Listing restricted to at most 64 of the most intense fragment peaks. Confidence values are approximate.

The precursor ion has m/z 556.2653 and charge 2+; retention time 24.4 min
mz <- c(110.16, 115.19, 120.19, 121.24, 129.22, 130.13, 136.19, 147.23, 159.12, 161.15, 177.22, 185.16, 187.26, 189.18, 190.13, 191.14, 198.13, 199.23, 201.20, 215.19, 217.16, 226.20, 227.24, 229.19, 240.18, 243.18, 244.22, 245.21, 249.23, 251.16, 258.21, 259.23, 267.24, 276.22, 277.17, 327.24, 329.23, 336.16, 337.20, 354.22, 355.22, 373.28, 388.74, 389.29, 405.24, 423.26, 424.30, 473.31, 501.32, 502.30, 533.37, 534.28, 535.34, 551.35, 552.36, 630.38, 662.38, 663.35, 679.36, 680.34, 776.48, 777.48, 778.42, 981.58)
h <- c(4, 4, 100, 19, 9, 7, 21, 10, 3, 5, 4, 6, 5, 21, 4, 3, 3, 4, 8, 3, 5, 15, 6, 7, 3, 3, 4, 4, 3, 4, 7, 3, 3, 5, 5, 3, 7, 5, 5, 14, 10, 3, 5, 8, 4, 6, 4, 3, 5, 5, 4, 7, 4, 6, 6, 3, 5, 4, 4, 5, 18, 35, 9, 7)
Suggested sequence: MGFPQQFEK (99%)
Modified residues: none
Formula: C51H74N12O14S
Calculated monoisotopic mass: 1110.5168 Da
Precursor mass error: -0.7 ppm
Intensity explained: 40%
Cleavages seen: 7 of 8
Protein match: Sterol carrier protein 2 (408904, A0A7M7H2V0)
Stretches of unproven order: M1-G2
Ion assignments: [(120.19, "imm(F)"), (129.22, "y1-H2O"), (147.23, "y1"), (161.15, "a2"), (189.18, "b2"), (258.21, "y2-H2O"), (276.22, "y2"), (336.16, "b3"), (388.74, "y6^2"), (423.26, "y3"), (534.28, "y4-NH3"), (551.35, "y4"), (662.38, "y5-NH3"), (679.36, "y5"), (776.48, "y6")]

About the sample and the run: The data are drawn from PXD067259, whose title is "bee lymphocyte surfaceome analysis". Material from Apis mellifera was analysed. Proteolysis was carried out with trypsin. Which instrument and fragmentation? Orbitrap Exploris 240 and HCD. Fragments were measured at unit resolution, so match them within 0.5 m/z.